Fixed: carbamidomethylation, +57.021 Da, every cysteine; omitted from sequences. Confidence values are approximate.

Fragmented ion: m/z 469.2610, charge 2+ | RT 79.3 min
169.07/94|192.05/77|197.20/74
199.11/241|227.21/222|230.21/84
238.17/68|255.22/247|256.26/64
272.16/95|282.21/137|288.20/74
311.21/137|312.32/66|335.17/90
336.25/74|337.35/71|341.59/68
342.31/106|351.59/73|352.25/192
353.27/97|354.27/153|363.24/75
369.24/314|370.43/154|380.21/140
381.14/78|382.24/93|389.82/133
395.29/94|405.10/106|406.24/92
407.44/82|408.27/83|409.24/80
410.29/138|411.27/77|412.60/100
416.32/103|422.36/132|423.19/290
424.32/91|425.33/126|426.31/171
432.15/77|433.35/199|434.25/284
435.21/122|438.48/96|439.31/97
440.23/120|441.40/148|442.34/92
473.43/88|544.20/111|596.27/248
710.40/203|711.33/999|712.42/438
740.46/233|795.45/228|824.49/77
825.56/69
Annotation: 282.21 -> y2, 410.29 -> y3, 596.27 -> y4, 711.33 -> y5, 824.49 -> y6, 227.21 -> b2, 342.31 -> b3, 199.11 -> a2, 712.42 -> y5 iso1
First choice: ILDWQPR[Label:13C(6)15N(4)] (99%)
Chemical formula: C37[13C]6H66N8[15N]4O11
Precursor mass error: +1.9 ppm
Share of listed intensity explained: 28%
Source protein: TP53-binding protein 1 (TP53BP1, Q12888)
Neutral mass: 936.507 Da

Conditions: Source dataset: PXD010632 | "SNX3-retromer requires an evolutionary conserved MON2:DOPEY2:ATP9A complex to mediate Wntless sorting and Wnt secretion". organism=Homo sapiens. Proteolysis: trypsin. The spectra come from LTQ Orbitrap Velos, and fragmentation was by CID. MS2 resolution: low (0.5 m/z tolerance).